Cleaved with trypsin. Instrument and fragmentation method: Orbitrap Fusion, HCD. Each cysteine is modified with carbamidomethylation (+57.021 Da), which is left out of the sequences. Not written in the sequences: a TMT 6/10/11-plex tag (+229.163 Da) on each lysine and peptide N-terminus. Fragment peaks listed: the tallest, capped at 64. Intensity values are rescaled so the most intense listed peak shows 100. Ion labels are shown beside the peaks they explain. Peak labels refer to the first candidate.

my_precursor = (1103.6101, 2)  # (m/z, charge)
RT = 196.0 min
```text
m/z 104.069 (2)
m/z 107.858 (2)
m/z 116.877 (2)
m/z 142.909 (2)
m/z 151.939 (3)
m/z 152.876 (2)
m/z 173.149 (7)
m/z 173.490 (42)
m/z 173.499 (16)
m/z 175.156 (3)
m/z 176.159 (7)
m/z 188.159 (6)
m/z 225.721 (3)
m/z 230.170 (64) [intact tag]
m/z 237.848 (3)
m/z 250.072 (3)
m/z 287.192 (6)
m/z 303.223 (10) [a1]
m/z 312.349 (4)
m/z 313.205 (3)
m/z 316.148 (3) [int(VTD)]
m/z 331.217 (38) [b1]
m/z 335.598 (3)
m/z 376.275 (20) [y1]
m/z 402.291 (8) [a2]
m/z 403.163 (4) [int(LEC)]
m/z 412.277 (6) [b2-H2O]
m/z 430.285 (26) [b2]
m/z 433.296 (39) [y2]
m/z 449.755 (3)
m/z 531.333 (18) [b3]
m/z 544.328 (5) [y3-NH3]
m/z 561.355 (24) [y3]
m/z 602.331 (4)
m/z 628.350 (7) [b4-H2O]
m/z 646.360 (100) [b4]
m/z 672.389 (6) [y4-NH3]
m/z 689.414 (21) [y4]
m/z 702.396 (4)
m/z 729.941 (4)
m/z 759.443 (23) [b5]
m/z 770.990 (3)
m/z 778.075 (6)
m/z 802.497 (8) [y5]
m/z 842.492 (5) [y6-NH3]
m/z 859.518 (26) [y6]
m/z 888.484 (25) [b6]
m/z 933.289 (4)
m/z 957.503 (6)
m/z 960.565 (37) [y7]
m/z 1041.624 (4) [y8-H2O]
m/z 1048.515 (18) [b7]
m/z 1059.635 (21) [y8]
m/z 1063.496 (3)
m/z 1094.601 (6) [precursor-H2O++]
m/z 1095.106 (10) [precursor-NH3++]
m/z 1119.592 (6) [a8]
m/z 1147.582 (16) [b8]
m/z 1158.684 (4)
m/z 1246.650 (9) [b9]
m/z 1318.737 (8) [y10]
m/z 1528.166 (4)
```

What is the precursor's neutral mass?
The expression (m/z − 1.00728) × 2 evaluates to 2205.206 Da.

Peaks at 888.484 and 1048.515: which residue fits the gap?
Spacing 160.031 -> cysteine (C) with carbamidomethylation, residue mass 160.031.

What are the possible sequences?
TVTDLECVVTGLQQGK
Posterior probability: 0.99

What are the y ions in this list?
y1, y2, y3, y4, y5, y6, y7, y8 and y10.